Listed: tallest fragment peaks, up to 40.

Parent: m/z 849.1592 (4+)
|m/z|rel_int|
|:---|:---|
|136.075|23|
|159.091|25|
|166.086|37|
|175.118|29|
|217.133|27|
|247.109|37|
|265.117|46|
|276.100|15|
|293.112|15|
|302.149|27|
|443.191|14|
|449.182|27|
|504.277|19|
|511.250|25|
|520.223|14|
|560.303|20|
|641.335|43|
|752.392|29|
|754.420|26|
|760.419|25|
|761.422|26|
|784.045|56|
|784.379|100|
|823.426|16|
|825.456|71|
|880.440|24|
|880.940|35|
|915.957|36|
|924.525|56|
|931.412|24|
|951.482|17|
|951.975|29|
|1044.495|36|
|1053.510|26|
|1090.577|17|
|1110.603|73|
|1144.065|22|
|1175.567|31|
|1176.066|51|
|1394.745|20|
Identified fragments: 784.379: y(21)+++ isotope; 1110.603: y(9)+; 825.456: y(7)+; 784.045: y(21)+++; 924.525: y(8)+; 1176.066: y(21)++ isotope; 265.117: a(2)+; 641.335: y(5)+; 1044.495: b(10)+; 915.957: y(16)++; 880.940: y(15)++ isotope; 1175.567: y(21)++; 175.118: y(1)+; 951.975: y(17)++ isotope; 302.149: internal-PFG; 449.182: internal-PFGM[+15.9949]; 1053.510: y(19)++; 754.420: y(6)+; 511.250: internal-PALND; 159.091: W immonium; 931.412: b(9)+; 880.440: y(15)++; 136.075: Y immonium; 1394.745: y(12)+; 504.277: y(4)+; 951.482: y(17)++; 293.112: b(2)+; 276.100: internal-GM[+15.9949]A; 443.191: b(4)-H2O+; 520.223: internal-PFGM[+15.9949]A
Candidates, best first:
1. EYPALNDAGLPFGM[+15.9949]AADSYGNIWVALHTIDR [99%]
Modified residues: oxidation on M14; Elemental formula: C153H225N39O47S; Monoisotopic mass: 3392.6136 Da; Precursor mass error: -1.7 ppm; Share of listed intensity explained: 80%; Bonds covered: 15 of 30; Organism: Nitrososphaera viennensis

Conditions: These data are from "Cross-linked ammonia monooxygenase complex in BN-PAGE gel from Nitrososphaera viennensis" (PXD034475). Sample source (organism): Nitrososphaera viennensis EN76. Sample details: strain: EN76; material: membrane protein complex (ammonia monooxygenase band); treatment: DSSO cross-linking; medium: freshwater medium with ammonium chloride and pyruvate, continuous culture; extract: DDM membrane extract, BN-PAGE band 7. Digestion was done with trypsin. Note that the data were acquired on Q Exactive HF with HCD fragmentation.